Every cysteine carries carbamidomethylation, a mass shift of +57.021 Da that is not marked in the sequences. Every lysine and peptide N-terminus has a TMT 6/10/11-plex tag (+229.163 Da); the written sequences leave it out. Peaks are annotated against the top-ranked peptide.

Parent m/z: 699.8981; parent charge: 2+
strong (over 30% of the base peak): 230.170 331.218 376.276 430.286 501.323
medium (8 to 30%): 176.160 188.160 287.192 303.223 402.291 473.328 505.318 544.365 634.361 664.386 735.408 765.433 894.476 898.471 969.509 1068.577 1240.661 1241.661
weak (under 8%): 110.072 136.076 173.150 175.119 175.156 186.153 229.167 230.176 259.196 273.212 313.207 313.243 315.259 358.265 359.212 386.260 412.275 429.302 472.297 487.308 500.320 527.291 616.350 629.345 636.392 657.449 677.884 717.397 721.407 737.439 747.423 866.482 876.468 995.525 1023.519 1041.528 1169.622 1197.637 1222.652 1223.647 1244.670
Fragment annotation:
Imm-Y	136.076
cleaved tag	230.170
a1	303.223
b1	331.218
y1-H2O	358.265
y1	376.276
a2	402.291
b2-H2O	412.275
b2	430.286
a3	473.328
y2-H2O	487.308
b3	501.323
y2	505.318
y3-H2O	616.350
y3	634.361
a4	636.392
b4	664.386
y4-H2O	717.397
y4	735.408
a5	737.439
b5-H2O	747.423
b5	765.433
a6	866.482
b6-H2O	876.468
b6	894.476
y5	898.471
y6	969.509
a7	995.525
b7	1023.519
y7	1068.577
Hits:
1) TVAYTEQ(+0.98)K [very strong]
Mods: deamidation on Q7; Elemental formula: C57[13C]8H105N11[15N]2O20; Calculated mass: 1397.7808 Da; Precursor error: +0.6 ppm; Intensity explained: 72%; Cleavages seen: 7 of 7; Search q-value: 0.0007; Protein's organism: Homo sapiens; Precursor neutral mass: 1397.782 Da; Order not shown by the fragments: none

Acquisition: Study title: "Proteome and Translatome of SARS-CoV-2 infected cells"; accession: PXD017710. The material is from Homo sapiens. Proteolysis was carried out with trypsin. Fragmentation: HCD; instrument: Q Exactive HF.